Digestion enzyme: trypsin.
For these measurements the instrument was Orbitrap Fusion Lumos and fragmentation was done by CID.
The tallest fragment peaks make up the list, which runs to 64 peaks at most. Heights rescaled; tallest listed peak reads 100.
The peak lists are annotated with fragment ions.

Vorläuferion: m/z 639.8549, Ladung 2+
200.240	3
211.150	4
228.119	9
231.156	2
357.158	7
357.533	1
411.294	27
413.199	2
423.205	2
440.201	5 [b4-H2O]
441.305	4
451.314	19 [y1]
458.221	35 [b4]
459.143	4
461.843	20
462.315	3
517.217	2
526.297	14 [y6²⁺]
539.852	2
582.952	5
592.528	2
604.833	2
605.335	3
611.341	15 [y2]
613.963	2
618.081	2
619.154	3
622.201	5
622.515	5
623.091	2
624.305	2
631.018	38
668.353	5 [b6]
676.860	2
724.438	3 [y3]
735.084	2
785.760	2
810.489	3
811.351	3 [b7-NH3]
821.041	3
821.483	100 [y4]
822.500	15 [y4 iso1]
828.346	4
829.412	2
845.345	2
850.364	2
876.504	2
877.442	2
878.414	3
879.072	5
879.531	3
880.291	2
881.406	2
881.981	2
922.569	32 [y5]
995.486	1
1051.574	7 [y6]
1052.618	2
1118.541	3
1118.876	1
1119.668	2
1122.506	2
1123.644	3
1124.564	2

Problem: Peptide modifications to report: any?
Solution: Yes. The peptide carries the following: carbamidomethylation on C7 and a TMTpro tag on K8.

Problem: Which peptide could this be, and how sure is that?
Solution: {"NLETPLC(cam)K(tmtpro)": "99%"}

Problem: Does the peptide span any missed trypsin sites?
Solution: No site was missed.